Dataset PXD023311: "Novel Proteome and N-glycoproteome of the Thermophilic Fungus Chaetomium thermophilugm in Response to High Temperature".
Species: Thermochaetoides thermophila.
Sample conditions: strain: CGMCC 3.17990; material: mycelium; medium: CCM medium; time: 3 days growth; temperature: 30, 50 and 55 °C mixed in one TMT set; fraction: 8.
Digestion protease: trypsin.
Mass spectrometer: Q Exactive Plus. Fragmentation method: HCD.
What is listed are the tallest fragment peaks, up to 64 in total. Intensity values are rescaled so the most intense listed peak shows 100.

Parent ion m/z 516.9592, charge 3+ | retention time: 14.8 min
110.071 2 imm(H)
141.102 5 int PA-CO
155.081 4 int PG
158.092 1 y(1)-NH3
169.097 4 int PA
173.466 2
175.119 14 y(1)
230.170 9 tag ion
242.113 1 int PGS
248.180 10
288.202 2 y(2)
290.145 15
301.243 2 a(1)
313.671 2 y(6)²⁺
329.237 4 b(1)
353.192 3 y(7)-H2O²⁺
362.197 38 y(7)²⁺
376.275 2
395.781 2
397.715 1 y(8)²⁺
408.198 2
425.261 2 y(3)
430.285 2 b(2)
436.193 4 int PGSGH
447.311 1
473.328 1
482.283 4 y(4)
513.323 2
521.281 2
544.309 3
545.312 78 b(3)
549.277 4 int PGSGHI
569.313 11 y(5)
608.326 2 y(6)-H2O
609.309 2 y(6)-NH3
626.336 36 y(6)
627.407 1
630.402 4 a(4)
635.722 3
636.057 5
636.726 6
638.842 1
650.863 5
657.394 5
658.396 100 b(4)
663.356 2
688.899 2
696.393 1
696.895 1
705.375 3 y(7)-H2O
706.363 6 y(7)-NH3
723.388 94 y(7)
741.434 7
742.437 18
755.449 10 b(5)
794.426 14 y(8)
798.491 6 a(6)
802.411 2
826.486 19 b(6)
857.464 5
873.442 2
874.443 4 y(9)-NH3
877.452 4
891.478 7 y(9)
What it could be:
1) (+229.16)-VTDLPAPGSGHIR (0.99)
Mods: a TMT 6/10/11-plex tag on the N-terminus
Mass error: -4.2 ppm
Share of listed intensity explained: 82%
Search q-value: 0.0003
Precursor neutral mass: 1547.856 Da